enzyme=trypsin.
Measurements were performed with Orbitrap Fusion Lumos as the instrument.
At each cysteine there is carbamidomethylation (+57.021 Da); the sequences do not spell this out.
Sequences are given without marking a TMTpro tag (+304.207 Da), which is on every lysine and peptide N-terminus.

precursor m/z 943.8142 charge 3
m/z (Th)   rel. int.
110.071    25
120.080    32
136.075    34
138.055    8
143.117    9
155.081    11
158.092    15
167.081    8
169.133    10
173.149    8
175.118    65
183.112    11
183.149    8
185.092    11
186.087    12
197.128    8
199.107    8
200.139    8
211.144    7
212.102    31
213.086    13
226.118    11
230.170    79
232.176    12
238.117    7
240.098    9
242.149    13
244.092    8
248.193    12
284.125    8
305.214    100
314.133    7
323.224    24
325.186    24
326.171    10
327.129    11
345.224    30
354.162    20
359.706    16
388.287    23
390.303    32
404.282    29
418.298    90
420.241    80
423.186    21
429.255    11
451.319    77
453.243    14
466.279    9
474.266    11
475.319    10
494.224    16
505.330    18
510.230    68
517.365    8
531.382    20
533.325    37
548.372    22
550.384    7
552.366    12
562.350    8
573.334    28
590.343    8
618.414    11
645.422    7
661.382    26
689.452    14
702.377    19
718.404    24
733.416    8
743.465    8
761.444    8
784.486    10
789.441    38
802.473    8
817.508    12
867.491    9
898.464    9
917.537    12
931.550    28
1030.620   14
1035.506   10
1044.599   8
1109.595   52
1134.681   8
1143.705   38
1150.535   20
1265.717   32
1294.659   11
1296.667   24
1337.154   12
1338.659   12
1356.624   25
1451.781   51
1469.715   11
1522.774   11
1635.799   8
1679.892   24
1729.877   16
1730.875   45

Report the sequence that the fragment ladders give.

A neutral mass of 2828.421 Da follows from the precursor at m/z 943.8142 with charge 3+.

The y series goes from the C-terminus, and its starting value is water plus a proton (19.018):
y1 175.118: +156.100 = R
y3 345.224: +170.106 = a gap that could be A + V, or G + L/I
y4 474.266: +129.042 = E
y5 573.334: +99.068 = V
y6 702.377: +129.043 = E
y7 1134.681: +432.304 = K(+304.21)
y8 1265.717: +131.036 = M
y ion 1451.781: +186.064 = a gap that could be W, or A + D, or E + G
y ion 1679.892: +228.111 = a gap that could be D + L/I, or E + V, or M + P
How far from the last y ion to MH+? 1149.54 = an open gap

b ladder, read from the N-terminal end, beginning with a proton (1.007):
b1 420.241: +419.234 = D with the terminal +304.21
b2 533.325: +113.084 = L/I
b3 661.382: +128.057 = Q
b4 718.404: +57.022 = G
b5 789.441: +71.037 = A
b7 1035.506: +246.065 = a gap that could be D + M
b8 1150.535: +115.029 = D

These steps get as far as DLQGA<246.065>D<228.111><186.064>MKEVE<170.106>R, leaving the gaps open. Any L could be I.

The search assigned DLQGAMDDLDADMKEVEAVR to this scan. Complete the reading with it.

246.065 Da is MD, whose residues add up to 246.067.
228.111 Da is LD, whose residues add up to 228.111.
186.064 Da is AD, whose residues add up to 186.064.
170.106 Da is AV, whose residues add up to 170.106.
Calculated mass 2828.418 Da; observed 2828.421 Da.

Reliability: 0.99
Explained peaks:
158.09: y(1)-17
175.12: y(1)
305.21: intact tag
345.22: y(3)
420.24: b(1)
474.27: y(4)
505.33: a(2)
533.33: b(2)
573.33: y(5)
661.38: b(3)
702.38: y(6)
718.40: b(4)
761.44: a(5)
789.44: b(5)
1035.51: b(7)
1134.68: y(7)
1150.54: b(8)
1265.72: y(8)
1451.78: y(10)
1679.89: y(12)